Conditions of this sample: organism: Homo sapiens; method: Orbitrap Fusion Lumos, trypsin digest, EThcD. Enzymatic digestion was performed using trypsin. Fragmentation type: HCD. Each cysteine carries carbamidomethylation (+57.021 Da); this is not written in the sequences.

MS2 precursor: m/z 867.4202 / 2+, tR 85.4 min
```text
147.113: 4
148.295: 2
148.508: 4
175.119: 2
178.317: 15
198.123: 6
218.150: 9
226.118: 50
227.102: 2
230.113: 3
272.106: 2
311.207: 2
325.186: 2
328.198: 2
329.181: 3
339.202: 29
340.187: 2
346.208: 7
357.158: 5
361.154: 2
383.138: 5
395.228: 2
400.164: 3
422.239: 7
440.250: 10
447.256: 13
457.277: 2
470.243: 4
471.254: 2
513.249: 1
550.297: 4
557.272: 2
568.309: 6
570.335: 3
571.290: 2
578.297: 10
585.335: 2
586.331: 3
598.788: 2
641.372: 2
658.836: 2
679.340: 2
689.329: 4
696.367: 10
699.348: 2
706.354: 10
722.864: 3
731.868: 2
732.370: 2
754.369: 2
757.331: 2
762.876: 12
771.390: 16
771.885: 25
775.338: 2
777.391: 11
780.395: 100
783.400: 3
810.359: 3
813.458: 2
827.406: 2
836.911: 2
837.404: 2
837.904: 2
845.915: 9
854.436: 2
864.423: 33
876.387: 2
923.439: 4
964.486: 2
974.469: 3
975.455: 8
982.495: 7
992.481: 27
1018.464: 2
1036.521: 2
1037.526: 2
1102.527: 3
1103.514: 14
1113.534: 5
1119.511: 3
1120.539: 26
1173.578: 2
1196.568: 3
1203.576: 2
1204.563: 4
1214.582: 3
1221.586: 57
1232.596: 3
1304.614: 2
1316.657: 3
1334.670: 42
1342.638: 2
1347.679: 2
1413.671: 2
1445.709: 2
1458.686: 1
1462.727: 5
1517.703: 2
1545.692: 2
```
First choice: [+43.0058]-MPQLTQQSAQMTQAK
Reliability: 0.85
Mods: carbamylation on the N-terminus
Calculated monoisotopic mass: 1732.8236 Da
Precursor mass error: +1.3 ppm
Intensity explained: 77%
Cleavages seen: 14 of 14
Measured neutral mass: 1732.826 Da
Residues the ladder does not order: none
Assigned peaks: 147.11 -> y1; 218.15 -> y2; 346.21 -> y3; 447.26 -> y4; 578.30 -> y5; 706.35 -> y6; 777.39 -> y7; 864.42 -> y8; 992.48 -> y9; 1120.54 -> y10; 1221.59 -> y11; 1334.67 -> y12; 1462.73 -> y13; 731.87 -> y13++; 780.40 -> y14++; 272.11 -> b2; 400.16 -> b3; 513.25 -> b4; 328.20 -> y3-H2O; 329.18 -> y3-NH3; 689.33 -> y6-NH3; 974.47 -> y9-H2O; 975.46 -> y9-NH3; 1102.53 -> y10-H2O; 1103.51 -> y10-NH3; 1203.58 -> y11-H2O; 1204.56 -> y11-NH3; 1316.66 -> y12-H2O; 658.84 -> y12-H2O++; 1445.71 -> y13-NH3; 722.86 -> y13-H2O++; 771.39 -> y14-H2O++; 771.89 -> y14-NH3++; 383.14 -> b3-NH3; 198.12 -> internal PQ-CO; 226.12 -> internal PQ; 230.11 -> internal TQ; 339.20 -> internal PQL; 361.15 -> internal QMT; 440.25 -> internal PQLT; 471.25 -> internal QLTQ; 568.31 -> internal PQLTQ; 696.37 -> internal PQLTQQ; 732.37 -> y13++ M+1